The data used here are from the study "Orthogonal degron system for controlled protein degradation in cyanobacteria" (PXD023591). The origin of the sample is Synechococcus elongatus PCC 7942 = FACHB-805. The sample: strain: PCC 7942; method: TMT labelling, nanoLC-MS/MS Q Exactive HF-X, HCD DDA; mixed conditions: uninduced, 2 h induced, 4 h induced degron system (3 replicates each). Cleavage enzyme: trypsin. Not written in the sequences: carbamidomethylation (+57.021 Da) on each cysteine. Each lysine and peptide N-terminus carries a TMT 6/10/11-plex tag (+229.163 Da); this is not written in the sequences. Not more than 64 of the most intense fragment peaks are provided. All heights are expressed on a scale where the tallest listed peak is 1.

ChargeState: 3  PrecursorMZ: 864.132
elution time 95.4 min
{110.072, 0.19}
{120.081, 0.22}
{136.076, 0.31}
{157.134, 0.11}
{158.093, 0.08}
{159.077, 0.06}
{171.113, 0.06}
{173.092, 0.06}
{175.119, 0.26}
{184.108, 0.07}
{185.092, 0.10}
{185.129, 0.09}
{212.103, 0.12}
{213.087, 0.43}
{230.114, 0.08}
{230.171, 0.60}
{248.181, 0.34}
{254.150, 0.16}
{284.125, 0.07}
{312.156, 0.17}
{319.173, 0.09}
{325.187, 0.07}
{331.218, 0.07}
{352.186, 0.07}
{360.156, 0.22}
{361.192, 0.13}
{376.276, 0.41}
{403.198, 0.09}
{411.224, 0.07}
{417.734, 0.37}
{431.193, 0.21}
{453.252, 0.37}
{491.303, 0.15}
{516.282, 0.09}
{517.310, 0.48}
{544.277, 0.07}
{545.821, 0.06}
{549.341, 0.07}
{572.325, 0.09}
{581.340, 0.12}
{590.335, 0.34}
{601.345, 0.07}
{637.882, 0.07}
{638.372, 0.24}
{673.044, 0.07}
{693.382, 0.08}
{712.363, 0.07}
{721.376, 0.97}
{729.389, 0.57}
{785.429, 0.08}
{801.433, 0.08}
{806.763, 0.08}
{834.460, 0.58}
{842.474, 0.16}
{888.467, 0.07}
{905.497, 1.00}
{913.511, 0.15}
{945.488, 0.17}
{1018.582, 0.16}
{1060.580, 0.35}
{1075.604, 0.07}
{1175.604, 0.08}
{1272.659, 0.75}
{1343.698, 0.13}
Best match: TASTMLALGTAAPDFALPDVVSGR (confidence 99%)
PTMs: only the fixed ones
Formula: C111[13C]4H189N28[15N]O36S
Calculated mass: 2589.3675 Da
Intensity explained: 70%
Precursor neutral mass: 2589.374 Da
Order taken from the database: A2-T4, T10-A11, P18-D19, S22-G23
Peak assignments: 120.081: imm. F; 157.134: internal LA-CO; 158.093: y1-NH3; 159.077: internal AS; 171.113: internal LG; 173.092: internal TA; 175.119: y1; 185.092: internal PD-CO; 185.129: internal LA; 212.103: internal GTA-H2O; 213.087: internal PD; 230.114: internal GTA; 230.171: tag ion; 284.125: internal APD; 312.156: internal PDV; 319.173: y3; 331.218: b1; 360.156: internal PDF; 411.224: internal PDVV; 431.193: internal APDF; 517.310: y5; 544.277: internal PDFAL; 572.325: b4-H2O; 590.335: b4; 693.382: a5; 712.363: y7-NH3; 721.376: b5; 729.389: y7; 834.460: b6; 842.474: y8; 905.497: b7; 913.511: y9; 1018.582: b8; 1060.580: y10; 1075.604: b9; 1175.604: y11; 1272.659: y12; 1343.698: y13